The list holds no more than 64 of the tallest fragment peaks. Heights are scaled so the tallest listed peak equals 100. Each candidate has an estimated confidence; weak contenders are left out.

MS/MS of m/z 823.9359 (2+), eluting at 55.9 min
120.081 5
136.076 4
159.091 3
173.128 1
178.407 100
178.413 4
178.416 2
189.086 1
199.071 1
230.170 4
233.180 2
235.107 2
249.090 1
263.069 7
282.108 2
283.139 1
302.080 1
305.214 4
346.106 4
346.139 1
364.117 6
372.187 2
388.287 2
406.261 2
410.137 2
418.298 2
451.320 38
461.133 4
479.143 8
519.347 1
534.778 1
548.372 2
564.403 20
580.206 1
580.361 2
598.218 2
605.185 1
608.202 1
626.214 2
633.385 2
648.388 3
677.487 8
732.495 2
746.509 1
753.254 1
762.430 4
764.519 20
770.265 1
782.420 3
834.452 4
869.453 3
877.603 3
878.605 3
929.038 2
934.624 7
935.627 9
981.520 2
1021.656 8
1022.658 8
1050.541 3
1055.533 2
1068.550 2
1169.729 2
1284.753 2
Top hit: DTM[Oxidation]DFSGLSLIK[TMTpro]
Conf.: firm, 99%
Chemical formula: C66[13C]7H120N14[15N]2O24S
Theoretical neutral mass: 1645.8558 Da
Mass error: +0.9 ppm
Intensity explained: 44%
Bonds covered: 9 of 11
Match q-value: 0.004
Protein match: Huntingtin-interacting protein 1-related protein (HIP1R, O75146)
Location: 964-975
Species: Homo sapiens
Neutral mass: 1645.857 Da
Peak annotations:
immonium F 120.081
a2 189.086
b2-H2O 199.071
whole tag 305.214
b3-H2O 346.106
b3 364.117
internal-M[Oxidation]DF 410.137
y1 451.320
b4-H2O 461.133
b4 479.143
y2 564.403
a5 598.218
b5-H2O 608.202
b5 626.214
y3 677.487
y4-H2O 746.509
y4 764.519
b7 770.265
y5 877.603
y5 iso1 878.605
y6 934.624
y7 1021.656
y7 iso1 1022.658

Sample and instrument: Sample species: Homo sapiens. Digestion enzyme: trypsin. Fragmentation: HCD; instrument: Orbitrap Fusion Lumos.